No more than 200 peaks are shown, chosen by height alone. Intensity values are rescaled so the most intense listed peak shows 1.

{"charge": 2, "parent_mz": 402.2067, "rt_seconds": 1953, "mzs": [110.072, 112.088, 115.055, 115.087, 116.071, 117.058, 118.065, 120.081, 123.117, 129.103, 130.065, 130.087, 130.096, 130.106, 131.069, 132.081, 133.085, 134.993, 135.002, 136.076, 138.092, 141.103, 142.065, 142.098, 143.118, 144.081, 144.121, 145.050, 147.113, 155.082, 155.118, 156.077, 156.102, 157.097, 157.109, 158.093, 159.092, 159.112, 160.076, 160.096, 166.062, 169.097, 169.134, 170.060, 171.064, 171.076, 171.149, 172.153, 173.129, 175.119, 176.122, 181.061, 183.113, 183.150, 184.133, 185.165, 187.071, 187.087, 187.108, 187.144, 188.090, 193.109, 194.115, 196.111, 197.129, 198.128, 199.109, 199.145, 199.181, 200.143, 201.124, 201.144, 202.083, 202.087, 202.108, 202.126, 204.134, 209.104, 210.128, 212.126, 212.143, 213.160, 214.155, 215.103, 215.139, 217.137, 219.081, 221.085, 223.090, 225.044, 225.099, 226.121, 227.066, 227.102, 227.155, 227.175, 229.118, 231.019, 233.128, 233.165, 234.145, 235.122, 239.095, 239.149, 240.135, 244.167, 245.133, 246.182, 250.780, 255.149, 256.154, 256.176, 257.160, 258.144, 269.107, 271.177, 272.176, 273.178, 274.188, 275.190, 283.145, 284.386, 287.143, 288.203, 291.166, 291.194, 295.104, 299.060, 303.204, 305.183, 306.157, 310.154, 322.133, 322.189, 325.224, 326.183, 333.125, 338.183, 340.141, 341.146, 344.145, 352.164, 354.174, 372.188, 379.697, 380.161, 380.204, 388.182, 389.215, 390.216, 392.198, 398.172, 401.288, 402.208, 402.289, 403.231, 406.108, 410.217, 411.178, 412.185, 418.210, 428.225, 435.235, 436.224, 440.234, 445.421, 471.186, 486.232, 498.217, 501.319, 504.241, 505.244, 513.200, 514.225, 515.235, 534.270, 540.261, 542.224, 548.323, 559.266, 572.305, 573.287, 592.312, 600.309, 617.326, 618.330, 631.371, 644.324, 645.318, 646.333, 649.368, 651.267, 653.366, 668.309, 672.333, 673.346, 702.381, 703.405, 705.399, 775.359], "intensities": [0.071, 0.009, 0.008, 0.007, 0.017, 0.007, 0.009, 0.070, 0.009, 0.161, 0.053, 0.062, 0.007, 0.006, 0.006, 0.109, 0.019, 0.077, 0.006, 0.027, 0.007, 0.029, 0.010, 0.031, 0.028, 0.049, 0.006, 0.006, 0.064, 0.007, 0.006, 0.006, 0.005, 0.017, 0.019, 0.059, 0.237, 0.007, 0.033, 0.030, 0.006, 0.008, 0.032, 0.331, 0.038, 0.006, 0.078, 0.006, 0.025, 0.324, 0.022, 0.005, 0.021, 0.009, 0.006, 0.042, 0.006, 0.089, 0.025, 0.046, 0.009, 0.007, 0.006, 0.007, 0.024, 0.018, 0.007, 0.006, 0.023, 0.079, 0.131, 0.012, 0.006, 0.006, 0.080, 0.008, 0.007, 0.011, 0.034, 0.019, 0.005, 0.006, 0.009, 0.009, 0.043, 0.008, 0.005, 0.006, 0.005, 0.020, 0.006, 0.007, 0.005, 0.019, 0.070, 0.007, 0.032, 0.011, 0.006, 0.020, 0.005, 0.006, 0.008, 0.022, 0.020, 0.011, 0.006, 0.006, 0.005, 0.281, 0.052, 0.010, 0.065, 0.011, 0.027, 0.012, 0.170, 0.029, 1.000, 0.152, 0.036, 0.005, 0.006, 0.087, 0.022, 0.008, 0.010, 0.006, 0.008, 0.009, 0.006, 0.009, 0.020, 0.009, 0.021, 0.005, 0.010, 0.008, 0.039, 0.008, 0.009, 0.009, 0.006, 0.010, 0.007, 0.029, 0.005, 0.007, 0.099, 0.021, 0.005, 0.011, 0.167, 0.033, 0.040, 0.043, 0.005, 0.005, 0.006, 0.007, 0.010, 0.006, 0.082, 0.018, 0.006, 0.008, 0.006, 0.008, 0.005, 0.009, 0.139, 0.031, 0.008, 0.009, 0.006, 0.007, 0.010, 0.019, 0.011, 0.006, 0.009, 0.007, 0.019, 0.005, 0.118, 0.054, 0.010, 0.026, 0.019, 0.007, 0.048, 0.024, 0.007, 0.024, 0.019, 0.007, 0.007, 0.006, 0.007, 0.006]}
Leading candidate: WIDDVR [0.99]
Modifications: none; Elemental formula: C36H54N10O11; Precursor error: +1.9 ppm
Annotation: imm. R-NH3 112.088, y(1)-H2O 157.109, y(1)-NH3 158.093, imm. W 159.092, imm. W isotope 160.096, y(1) 175.119, y(1) isotope 176.122, internal DV-CO 187.108, internal ID-CO 201.124, internal DV 215.103, internal ID 229.118, y(2)-H2O 256.176, y(2)-NH3 257.160, a(2) 272.176, a(2) isotope 273.178, y(2) 274.188, y(2) isotope 275.190, internal IDD 344.145, y(3)-NH3 372.188, y(3) 389.215, y(3) isotope 390.216, prec++ 402.208, y(4)-H2O 486.232, y(4) 504.241, y(4) isotope 505.244, y(5) 617.326, y(5) isotope 618.330

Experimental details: The specimen is from Homo sapiens. Proteolytic enzyme: trypsin. MS2 fragmentation method: HCD.